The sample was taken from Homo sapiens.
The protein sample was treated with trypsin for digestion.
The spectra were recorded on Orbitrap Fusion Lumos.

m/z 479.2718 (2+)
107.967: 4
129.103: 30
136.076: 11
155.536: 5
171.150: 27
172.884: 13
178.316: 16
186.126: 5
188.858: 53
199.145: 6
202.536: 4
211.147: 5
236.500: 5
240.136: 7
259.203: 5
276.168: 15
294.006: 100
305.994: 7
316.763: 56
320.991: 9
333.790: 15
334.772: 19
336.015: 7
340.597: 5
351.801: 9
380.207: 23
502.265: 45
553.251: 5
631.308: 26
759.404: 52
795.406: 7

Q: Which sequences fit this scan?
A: VVKEPETR
How sure: firm
Other contenders: none found

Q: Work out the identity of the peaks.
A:
ion	m/z
a2	171.150
b2	199.145
y2	276.168
y6²⁺	380.207
y4	502.265
y5	631.308
y6	759.404

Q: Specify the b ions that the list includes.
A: b2.

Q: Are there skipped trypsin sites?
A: Number missed: 1, directly after K3.